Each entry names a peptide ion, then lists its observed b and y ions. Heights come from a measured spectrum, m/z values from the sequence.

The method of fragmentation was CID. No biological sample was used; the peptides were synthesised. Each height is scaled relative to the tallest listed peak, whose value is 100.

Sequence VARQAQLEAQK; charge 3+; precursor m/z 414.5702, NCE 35
[147.113,4%] [y1]
[171.113,10%] [b2]
[228.140,6%] [b4++]
[263.658,10%] [b5++]
[275.171,2%] [y2]
[294.671,17%] [y5++]
[327.688,68%] [b6++]
[346.208,25%] [y3]
[358.701,6%] [y6++]
[384.230,32%] [b7++]
[394.219,5%] [y7++]
[448.751,14%] [b8++]
[455.272,6%] [b4]
[458.248,3%] [y8++]
[475.251,70%] [y4]
[484.270,9%] [b9++]
[526.310,11%] [b5]
[536.299,93%] [y9++]
[548.299,11%] [b10++]
[571.817,53%] [y10++]
[588.335,100%] [y5]
[654.368,21%] [b6]
[716.394,9%] [y6]
[767.452,3%] [b7]

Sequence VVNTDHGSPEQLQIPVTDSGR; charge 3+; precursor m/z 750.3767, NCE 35
[319.172,2%] [y3]
[366.188,15%] [y7++]
[422.730,3%] [y8++]
[434.199,2%] [y4]
[486.759,2%] [y9++]
[535.247,7%] [y5]
[543.301,2%] [y10++]
[582.768,5%] [b11++]
[607.330,2%] [y11++]
[634.315,3%] [y6]
[639.310,20%] [b12++]
[666.321,1%] [b6]
[703.339,40%] [b13++]
[720.378,9%] [y13++]
[723.342,2%] [b7]
[731.368,100%] [y7]
[759.881,24%] [b14++]
[808.407,2%] [b15++]
[810.374,10%] [b8]
[844.452,17%] [y8]
[857.942,2%] [b16++]
[908.465,4%] [b17++]
[965.979,3%] [b18++]
[972.511,7%] [y9]
[1009.495,2%] [b19++]
[1025.993,2%] [y19++]
[1036.469,4%] [b10]
[1085.595,2%] [y10]
[1164.528,5%] [b11]
[1277.612,3%] [b12]
[1405.671,3%] [b13]
[1518.755,7%] [b14]

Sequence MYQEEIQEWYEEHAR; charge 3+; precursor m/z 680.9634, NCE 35
[295.111,10%] [b2]
[383.215,2%] [y3]
[402.685,1%] [y6++]
[423.170,5%] [b3]
[495.725,2%] [y7++]
[512.258,2%] [y4]
[552.212,3%] [b4]
[560.246,4%] [y8++]
[624.276,9%] [y9++]
[641.300,4%] [y5]
[745.339,13%] [y11++]
[794.339,2%] [b6]
[804.363,3%] [y6]
[809.860,46%] [y12++]
[873.890,100%] [y13++]
[922.398,1%] [b7]
[955.421,39%] [y14++]
[990.443,23%] [y7]
[1051.440,1%] [b8]
[1119.485,2%] [y8]

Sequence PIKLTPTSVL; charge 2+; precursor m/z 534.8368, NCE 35
[211.144,6%] [b2]
[231.170,4%] [y2]
[318.202,1%] [y3]
[339.239,8%] [b3]
[376.239,1%] [b7++]
[419.250,5%] [y4]
[419.755,15%] [b8++]
[452.323,7%] [b4]
[469.289,100%] [b9++]
[516.303,56%] [y5]
[553.371,41%] [b5]
[617.350,6%] [y6]
[650.424,2%] [b6]
[730.435,5%] [y7]
[751.471,6%] [b7]
[838.503,14%] [b8]
[858.529,18%] [y8]
[937.572,7%] [b9]
[971.614,2%] [y9]

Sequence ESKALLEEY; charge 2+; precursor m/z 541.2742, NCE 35
[182.081,62%] [y1]
[217.082,8%] [b2]
[265.153,2%] [b5++]
[311.124,31%] [y2]
[345.177,5%] [b3]
[386.216,5%] [b7++]
[416.214,6%] [b4]
[433.237,6%] [y7++]
[440.166,43%] [y3]
[450.737,100%] [b8++]
[476.753,4%] [y8++]
[529.298,9%] [b5]
[553.250,22%] [y4]
[642.382,16%] [b6]
[666.334,9%] [y5]
[737.372,6%] [y6]
[771.425,63%] [b7]
[865.467,5%] [y7]
[900.467,63%] [b8]